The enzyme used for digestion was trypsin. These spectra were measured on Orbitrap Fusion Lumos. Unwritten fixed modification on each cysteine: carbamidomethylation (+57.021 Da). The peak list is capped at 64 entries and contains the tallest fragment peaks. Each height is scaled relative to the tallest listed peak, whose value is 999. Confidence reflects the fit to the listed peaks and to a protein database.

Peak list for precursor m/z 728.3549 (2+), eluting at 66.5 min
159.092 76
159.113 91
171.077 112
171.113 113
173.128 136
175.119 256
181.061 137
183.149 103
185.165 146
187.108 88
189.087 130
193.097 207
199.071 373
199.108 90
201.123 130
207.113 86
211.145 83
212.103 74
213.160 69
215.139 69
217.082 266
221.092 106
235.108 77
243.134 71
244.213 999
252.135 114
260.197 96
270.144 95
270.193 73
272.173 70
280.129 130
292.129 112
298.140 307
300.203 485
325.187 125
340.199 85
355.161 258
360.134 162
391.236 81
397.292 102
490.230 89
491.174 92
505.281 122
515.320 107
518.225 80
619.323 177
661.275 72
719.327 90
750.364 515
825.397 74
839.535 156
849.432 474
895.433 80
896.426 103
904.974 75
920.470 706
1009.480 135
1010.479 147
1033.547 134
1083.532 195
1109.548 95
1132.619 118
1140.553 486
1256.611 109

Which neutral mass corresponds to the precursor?
(m/z − 1.00728) × 2 = 1454.695 Da.

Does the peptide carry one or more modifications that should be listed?
No, nothing to report.

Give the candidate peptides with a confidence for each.
ESVGYAVMNNMIK, 99%

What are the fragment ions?
y8+: 920.470
y6+: 750.364
y10+: 1140.553
y7+: 849.432
b2-H2O+: 199.071
b3-H2O+: 298.140
b2+: 217.082
b4-H2O+: 355.161
y9+: 1083.532
y5+: 619.323
int. MNN: 360.134
a2+: 189.087
y4+: 505.281
int. GYA: 292.129
y2+: 260.197
int. MNNM: 491.174
y3+: 391.236
b5-H2O+: 518.225
Another precursor seems to contribute: NPIVFSFHPSALK, 2+, precursor 728.90. Ions: b2+ 212.103, b3+ 325.187, y5+ 515.320, y9+ 1033.547, y10+ 1132.619